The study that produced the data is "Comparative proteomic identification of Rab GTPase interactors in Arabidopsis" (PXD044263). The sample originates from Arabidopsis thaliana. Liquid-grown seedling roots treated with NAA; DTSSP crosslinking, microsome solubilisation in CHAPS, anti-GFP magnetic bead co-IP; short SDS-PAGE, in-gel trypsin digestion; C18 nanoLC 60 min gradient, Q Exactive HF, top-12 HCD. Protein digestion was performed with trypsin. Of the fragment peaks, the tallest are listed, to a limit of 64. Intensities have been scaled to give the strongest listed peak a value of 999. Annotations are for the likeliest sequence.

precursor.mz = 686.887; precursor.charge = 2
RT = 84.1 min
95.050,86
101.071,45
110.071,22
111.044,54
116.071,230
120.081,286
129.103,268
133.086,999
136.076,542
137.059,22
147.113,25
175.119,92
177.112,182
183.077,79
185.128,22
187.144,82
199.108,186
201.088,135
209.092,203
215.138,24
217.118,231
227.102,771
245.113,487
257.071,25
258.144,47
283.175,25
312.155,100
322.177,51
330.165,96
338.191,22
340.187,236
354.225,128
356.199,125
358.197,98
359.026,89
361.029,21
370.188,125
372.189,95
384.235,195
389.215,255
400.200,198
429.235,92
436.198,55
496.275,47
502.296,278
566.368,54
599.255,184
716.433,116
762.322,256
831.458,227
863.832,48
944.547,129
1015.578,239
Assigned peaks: 101.071 is imm(Q), 116.071 is a1, 129.103 is y1-H2O, 147.113 is y1, 185.128 is int IA, 187.144 is int TI-CO, 215.138 is int TI, 217.118 is a2, 227.102 is b2-H2O, 245.113 is b2, 258.144 is y2-NH3, 312.155 is int IDT-H2O, 330.165 is int IDT, 340.187 is b3-H2O, 358.197 is b3, 372.189 is y3-NH3, 389.215 is y3, 429.235 is b4, 502.296 is y4, 716.433 is y6, 831.458 is y7, 944.547 is y8, 1015.578 is y9
Candidate peptides:
  (+42.01)-TTIAIDTILNQK | 85%
Modifications: acetylation on the N-terminus
Intensity explained: 48%
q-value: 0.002
Observed mass: 1371.759 Da
Residues the ladder does not order: T1-T2, T7-I8, N10-Q11